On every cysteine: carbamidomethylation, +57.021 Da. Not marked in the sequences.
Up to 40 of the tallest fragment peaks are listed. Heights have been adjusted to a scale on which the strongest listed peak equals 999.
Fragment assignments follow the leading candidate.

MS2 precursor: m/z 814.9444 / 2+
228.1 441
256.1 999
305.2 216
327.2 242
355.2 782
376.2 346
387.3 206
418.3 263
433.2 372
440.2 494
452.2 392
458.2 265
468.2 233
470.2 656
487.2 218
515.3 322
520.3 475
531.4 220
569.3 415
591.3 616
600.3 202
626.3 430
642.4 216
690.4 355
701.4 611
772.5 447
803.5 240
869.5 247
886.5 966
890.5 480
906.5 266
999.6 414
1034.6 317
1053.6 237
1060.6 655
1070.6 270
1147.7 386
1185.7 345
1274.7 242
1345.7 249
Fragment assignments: 376.2 = y4, 433.2 = y5 +G, 520.3 = y6 +S, 591.3 = y7 +A, 690.4 = y8 +V, 803.5 = y9 +L, 890.5 = y10 +S, 1060.6 = y12 +GL, 1274.7 = y14 +DV, 256.1 = b2 +[+27.9949]-NL, 355.2 = b3 +V, 470.2 = b4 +D, 569.3 = b5 +V, 626.3 = b6 +G, 452.2 = b4-H2O, 228.1 = a2, 327.2 = a3
Candidates:
1. [+27.9949]-NLVDVGLSLVASGGTAK	0.85
Formula: C70H121N19O25
Calculated mass: 1627.8781 Da
Mass error: -2.4 ppm
Explained intensity: 52%
Backbone bonds with an ion: 12 of 16
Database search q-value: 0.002
Source protein: Bifunctional purine biosynthesis protein ATIC (ATIC, A0A671X2J0)
Position in protein: 32-48
Species: Sparus aurata
Order not fixed by the main ion series: N1-L2, G14-K17

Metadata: The sample was sourced from Sparus aurata. Conditions of this sample: material: liver (pool of three fish); time: t1 (end of 4-week cooling to 11 °C); medium: experimental feed formulation; setting: recirculating aquaculture system tanks; extract: urea/thiourea/CHAPS protein extract, filter-aided tryptic digest. Digested with trypsin. Measurements were performed with Q-Tof Ultima as the instrument. Low-resolution MS/MS; allow 0.5 m/z on fragment masses.